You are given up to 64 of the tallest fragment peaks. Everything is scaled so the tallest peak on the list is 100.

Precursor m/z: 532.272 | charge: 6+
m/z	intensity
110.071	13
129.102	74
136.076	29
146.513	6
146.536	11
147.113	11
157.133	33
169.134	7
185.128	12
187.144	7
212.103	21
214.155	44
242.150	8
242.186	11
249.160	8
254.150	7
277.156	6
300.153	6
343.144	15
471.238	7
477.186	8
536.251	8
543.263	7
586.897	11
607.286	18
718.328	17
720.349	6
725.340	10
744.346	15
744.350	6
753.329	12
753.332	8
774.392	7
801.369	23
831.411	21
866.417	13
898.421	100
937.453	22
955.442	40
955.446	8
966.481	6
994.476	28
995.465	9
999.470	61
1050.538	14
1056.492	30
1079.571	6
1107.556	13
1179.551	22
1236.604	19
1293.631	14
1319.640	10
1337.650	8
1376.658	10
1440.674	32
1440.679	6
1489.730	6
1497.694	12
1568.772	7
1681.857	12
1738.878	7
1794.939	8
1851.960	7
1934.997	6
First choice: ALSDH[+57.0215]HIYLEGTLLKPNMVTPGHAC[+57.0215]TQK
Confidence: speculative
Competing matches: ALSDHH[+57.0215]IYLEGTLLKPNMVTPGHAC[+57.0215]TQK - speculative; [+57.0215]-ALSDHHIYLEGTLLKPNMVTPGHAC[+57.0215]TQK - speculative; ALSD[+57.0215]HHIYLEGTLLKPNMVTPGHAC[+57.0215]TQK - speculative
These differ only in where the modification sits.
Observed mass: 3187.588 Da
Peaks accounted for (top candidate):
110.071	13	imm. H
129.102	74	y1-H2O
136.076	29	imm. Y
146.513	6	?
146.536	11	?
147.113	11	y1
157.133	33	a2
169.134	7	?
185.128	12	b2
187.144	7	?
212.103	21	PN internal
214.155	44	?
242.150	8	?
242.186	11	LK internal
249.160	8	IY-CO internal
254.150	7	b3-H2O
277.156	6	IY internal
300.153	6	?
343.144	15	PNM internal
471.238	7	KPNM internal
477.186	8	?
536.251	8	y4
543.263	7	PNMVT internal
586.897	11	?
607.286	18	y5
718.328	17	b6
720.349	6	?
725.340	10	?
744.346	15	y6
744.350	6	?
753.329	12	?
753.332	8	?
774.392	7	?
801.369	23	y7
831.411	21	b7
866.417	13	?
898.421	100	y8
937.453	22	?
955.442	40	?
955.446	8	?
966.481	6	a8
994.476	28	b8
995.465	9	?
999.470	61	y9
1050.538	14	?
1056.492	30	?
1079.571	6	a9
1107.556	13	b9
1179.551	22	?
1236.604	19	b10
1293.631	14	b11
1319.640	10	?
1337.650	8	?
1376.658	10	b12-H2O
1440.674	32	y13
1440.679	6	?
1489.730	6	?
1497.694	12	?
1568.772	7	y14
1681.857	12	y15
1738.878	7	?
1794.939	8	y16
1851.960	7	?
1934.997	6	y18-H2O

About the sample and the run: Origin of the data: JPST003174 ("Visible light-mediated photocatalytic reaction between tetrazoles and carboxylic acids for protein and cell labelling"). Experimental condition: material: aldolase protein. Proteins were subjected to digestion with trypsin. How were the ions fragmented? By HCD.